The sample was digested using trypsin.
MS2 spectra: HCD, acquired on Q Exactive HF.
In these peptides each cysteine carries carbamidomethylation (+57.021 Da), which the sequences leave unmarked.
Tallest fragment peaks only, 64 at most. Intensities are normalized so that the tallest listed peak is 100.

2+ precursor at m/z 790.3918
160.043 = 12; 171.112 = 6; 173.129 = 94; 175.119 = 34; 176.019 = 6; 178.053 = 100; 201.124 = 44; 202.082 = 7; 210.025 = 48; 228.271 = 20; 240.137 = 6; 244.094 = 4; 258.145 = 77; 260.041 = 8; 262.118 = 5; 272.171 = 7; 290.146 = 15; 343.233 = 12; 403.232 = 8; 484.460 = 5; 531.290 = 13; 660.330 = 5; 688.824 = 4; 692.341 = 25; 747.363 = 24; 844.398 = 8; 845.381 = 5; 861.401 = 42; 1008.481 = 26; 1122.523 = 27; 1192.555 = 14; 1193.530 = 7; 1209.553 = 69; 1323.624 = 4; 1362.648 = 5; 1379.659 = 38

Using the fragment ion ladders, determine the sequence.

Taking the precursor at m/z 790.3918 with its charge of 2+, we get a neutral mass of 1578.769 Da.

Starting from water plus a proton (19.018), the y series reads from the C-terminus:
y1 175.119: +156.101 = R
y2 290.146: +115.027 = D
y3 403.232: +113.086 = L/I
y4 531.290: +128.058 = Q
y5 660.330: +129.040 = E
y6 747.363: +87.033 = S
y7 861.401: +114.038 = N
y8 1008.481: +147.080 = F
y9 1122.523: +114.042 = N
y10 1209.553: +87.030 = S
y12 1379.659: +170.106 = possibly A + V, or G + L/I (order not shown)
From: last y ion; to: whole peptide (MH+); difference: 200.12 = possibly L/I + S, or T + V (order not shown)

b ladder (N-terminus first), start = proton (1.007):
b2 201.124: +200.117 = possibly L/I + S, or T + V (order not shown)
b3 258.145: +57.021 = G

From b 258.145, y 1209.553 and the neutral mass: 113.09 = L/I

Putting the steps together: [200.117]GLSNFNSEQLDR. This is not a full sequence. L is written for L/I.

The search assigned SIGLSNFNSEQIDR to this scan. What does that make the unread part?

The gap of 200.117 is SI, calculated 200.116.
Calculated mass 1578.764 Da; observed 1578.769 Da.

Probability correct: 99%
Peak annotations:
IG internal	171.112
a2	173.129
y1	175.119
b2	201.124
SN internal	202.082
b3-H2O	240.137
b3	258.145
NF internal	262.118
y2	290.146
y3	403.232
y4	531.290
y5	660.330
y6	747.363
y7	861.401
y8	1008.481
y9	1122.523
y10	1209.553
y12	1379.659